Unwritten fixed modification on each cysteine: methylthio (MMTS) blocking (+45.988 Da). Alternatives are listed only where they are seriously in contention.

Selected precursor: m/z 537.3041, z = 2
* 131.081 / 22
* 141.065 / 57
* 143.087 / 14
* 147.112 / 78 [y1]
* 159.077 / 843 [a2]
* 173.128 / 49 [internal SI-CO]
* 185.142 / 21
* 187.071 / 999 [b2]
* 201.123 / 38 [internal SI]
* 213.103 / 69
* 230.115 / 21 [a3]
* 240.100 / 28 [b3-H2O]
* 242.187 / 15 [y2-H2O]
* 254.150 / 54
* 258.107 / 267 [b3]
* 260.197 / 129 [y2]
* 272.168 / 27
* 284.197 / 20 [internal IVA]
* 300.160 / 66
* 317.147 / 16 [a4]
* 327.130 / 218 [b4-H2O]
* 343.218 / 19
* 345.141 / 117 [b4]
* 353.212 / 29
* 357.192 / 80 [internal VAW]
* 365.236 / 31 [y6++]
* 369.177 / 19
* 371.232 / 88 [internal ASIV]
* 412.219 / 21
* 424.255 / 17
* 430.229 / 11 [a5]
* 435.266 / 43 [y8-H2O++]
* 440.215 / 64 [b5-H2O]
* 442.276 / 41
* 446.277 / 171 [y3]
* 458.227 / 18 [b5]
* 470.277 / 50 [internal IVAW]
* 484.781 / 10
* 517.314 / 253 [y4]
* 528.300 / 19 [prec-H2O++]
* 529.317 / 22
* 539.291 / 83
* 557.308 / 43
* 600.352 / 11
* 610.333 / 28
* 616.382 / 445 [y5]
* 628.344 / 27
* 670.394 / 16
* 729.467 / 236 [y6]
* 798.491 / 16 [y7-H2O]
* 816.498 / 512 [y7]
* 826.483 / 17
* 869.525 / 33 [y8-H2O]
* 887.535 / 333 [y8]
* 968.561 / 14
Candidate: DAASIVAWLK 0.99
Molecular formula: C50H80N12O14; Theoretical neutral mass: 1072.5917 Da; Share of listed intensity explained: 88%; Cleavages seen: 8 of 9; Source protein: protein disulfide-isomerase (HPBE_LOCUS6202, A0A183FHF8); Position in protein: 117-126; Species: Heligmosomoides polygyrus; Measured neutral mass: 1072.594 Da

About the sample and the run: The biological material was derived from Heligmosomoides polygyrus bakeri. Recorded for this sample: material: excretory-secretory products; time: L4 stage (6 days post infection). Proteolytic enzyme: trypsin. The peptides were measured on LTQ Orbitrap Elite.